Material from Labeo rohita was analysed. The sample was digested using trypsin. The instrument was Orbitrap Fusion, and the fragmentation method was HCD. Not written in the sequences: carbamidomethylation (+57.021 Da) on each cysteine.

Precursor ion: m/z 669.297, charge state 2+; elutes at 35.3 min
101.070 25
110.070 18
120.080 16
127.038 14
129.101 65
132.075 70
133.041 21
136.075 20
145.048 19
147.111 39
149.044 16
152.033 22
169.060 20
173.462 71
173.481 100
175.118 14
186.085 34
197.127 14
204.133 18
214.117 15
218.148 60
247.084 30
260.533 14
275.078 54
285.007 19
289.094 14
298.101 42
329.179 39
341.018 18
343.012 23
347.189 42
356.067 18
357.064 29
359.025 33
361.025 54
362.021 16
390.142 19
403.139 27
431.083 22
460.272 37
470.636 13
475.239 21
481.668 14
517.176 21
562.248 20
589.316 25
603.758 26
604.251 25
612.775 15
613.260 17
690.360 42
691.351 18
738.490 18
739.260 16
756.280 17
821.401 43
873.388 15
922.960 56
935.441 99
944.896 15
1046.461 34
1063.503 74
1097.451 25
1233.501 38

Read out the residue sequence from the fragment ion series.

The neutral mass of the precursor (m/z 669.297, 2+) is 1336.579 Da.

From the C-terminus, the y series, with water plus one proton (19.018) as its origin:
y1 147.111: +128.093 = K
y2 218.148: +71.037 = A
y3 347.189: +129.041 = E
y4 460.272: +113.083 = L/I
y5 589.316: +129.044 = E
y6 690.360: +101.044 = T
y7 821.401: +131.041 = M
y8 935.441: +114.040 = N
y9 1063.503: +128.062 = Q
Subtracting the last y ion from MH+: 274.08 = a gap that may be C(+57.02) + N (this step gives no order)

From the N-terminus, the b series, with one proton (1.007) as its origin:
b2 275.078: +274.071 = a gap that may be C(+57.02) + N (this step gives no order)
b3 403.139: +128.061 = Q
b4 517.176: +114.037 = N

The steps fix [gap 274.071]QNMTELEAK, where a mass stands for residues that they leave open. Read L as L or I.

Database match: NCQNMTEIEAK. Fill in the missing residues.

274.071 Da is NC(+57.02), whose residues add up to 274.074.
Its calculated mass is 1336.575 Da, and the precursor gives 1336.579.

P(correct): 99%
Interpreted peaks: 147.111 y_1 | 218.148 y_2 | 347.189 y_3 | 460.272 y_4 | 589.316 y_5 | 690.360 y_6 | 821.401 y_7 | 935.441 y_8 | 1063.503 y_9 | 275.078 b_2 | 403.139 b_3 | 517.176 b_4 | 129.101 y_1-H2O | 329.179 y_3-H2O | 1046.461 y_9-NH3 | 603.758 y_10-NH3++ | 247.084 a_2 | 101.070 imm Q | 133.041 imm C(cam)